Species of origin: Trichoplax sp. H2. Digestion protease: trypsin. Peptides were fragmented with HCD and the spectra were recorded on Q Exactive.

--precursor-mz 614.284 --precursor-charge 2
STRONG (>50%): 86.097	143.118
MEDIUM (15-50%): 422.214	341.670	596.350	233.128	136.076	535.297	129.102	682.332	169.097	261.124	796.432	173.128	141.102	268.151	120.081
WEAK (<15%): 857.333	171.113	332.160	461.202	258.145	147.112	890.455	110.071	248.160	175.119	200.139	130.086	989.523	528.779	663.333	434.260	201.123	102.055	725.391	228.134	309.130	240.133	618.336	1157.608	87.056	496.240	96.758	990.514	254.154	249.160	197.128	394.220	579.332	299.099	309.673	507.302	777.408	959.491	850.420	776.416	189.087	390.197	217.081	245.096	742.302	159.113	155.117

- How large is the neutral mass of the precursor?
  Subtract 1.00728 from the m/z and multiply the result by 2: 1226.553 Da.

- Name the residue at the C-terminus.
  Lysine (K).

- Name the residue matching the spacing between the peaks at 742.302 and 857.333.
  A residue mass of 115.027, that of aspartate (D), matches the observed gap of 115.031.

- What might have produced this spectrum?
  GLSIDMDGYEK, probability 0.99

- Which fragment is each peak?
  147.112 y1 +K
496.240 y4 +GYE
742.302 y6 +MD
857.333 y7 +D
171.113 b2 +GL
258.145 b3 +S
129.102 y1-H2O
130.086 y1-NH3
240.133 b3-H2O
143.118 a2
86.097 immonium L/I
102.055 immonium E
136.076 immonium Y
Looks chimeric with: HGNLLM(+15.99)PAVNINDSVTK, charge 3, m/z 613.65; its peaks: y2 248.160, b3 309.130, b4 422.214, y4 434.260, b5 535.297, y6 663.333, b6 682.332, y7 776.416, b8 850.420, y8 890.455, y9 989.523, y11 1157.608